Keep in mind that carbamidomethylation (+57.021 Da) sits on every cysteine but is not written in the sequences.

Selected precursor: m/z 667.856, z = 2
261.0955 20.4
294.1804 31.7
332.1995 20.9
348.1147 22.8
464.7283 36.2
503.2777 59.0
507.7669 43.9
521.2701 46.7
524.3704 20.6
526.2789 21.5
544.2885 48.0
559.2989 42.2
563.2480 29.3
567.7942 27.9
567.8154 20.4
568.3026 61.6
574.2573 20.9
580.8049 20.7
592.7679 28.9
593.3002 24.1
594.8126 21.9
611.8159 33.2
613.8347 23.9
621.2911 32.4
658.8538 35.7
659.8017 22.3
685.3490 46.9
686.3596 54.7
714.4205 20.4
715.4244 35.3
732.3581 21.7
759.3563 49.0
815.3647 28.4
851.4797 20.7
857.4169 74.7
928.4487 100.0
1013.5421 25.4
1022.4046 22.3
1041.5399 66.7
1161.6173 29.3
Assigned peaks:
mz,ion
928.4487,b9
857.4169,b8
1041.5399,b10
503.2777,y9^2+
521.2701,b10^2+
464.7283,b9^2+
658.8538,precursor-18^2+
621.2911,b6
294.1804,y2
567.7942,y10^2+
1013.5421,a10
593.3002,a6
594.8126,b11^2+
851.4797,y7
714.4205,y6
Best match: LSEGPHHVALFK (0.99)
Modified residues: none
Molecular formula: C62H95N17O16
Theoretical neutral mass: 1333.7143 Da
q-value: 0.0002
Precursor neutral mass: 1333.697 Da
Order not shown by the fragments: L1-S2, G4-P5, H7-V8

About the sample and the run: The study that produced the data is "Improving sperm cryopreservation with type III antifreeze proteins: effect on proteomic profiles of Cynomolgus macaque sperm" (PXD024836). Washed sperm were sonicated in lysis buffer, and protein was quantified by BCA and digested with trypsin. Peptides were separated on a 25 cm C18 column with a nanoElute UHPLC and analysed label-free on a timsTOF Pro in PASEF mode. Sample conditions: organism: Macaca fascicularis; material: sperm. Cleaved with trypsin. Note that the instrument was timsTOF Pro.